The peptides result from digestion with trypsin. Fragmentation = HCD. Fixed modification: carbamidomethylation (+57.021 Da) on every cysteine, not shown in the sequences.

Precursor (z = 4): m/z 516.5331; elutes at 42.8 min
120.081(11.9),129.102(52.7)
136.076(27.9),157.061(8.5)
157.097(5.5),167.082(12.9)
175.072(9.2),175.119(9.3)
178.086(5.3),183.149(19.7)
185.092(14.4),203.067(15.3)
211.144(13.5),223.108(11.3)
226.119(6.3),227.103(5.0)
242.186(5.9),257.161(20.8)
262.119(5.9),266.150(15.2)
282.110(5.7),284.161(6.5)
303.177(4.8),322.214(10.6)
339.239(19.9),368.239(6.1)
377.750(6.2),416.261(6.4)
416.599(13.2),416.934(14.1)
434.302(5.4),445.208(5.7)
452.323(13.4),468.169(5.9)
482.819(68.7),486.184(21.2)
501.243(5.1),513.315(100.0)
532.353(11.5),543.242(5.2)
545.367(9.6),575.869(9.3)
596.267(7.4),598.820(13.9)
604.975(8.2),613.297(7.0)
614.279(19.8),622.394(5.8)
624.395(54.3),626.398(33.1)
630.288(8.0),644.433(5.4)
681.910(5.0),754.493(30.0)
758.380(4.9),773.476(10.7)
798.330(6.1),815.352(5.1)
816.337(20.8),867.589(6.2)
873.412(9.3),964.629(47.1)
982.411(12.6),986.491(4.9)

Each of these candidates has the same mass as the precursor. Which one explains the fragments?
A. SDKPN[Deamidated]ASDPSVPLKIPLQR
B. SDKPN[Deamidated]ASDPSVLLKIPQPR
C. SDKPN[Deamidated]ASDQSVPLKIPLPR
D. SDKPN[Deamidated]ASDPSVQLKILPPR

A.

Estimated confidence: very strong, 99%
Fragment assignments:
ion	m/z
PS-CO internal	157.097
PS-H2O internal	167.082
a2	175.072
y1	175.119
PL-CO internal	183.149
PS internal	185.092
b2	203.067
PL internal	211.144
LK internal	242.186
y4++	257.161
PSV-H2O internal	266.150
PSV internal	284.161
y2	303.177
y8+++	322.214
PLK internal	339.239
y6++	377.750
y3	416.261
y11+++	416.599
y11+++ iso1	416.934
PLKI internal	452.323
y8++	482.819
PN[Deamidated]ASD internal	486.184
y4	513.315
y9++	532.353
b5	543.242
y10++	575.869
b6-H2O	596.267
b6	614.279
PSVPLK internal	622.394
y11++	624.395
y5	626.398
y12++	681.910
y6	754.493
b8-H2O	798.330
b8	816.337
y8	964.629
b10-H2O	982.411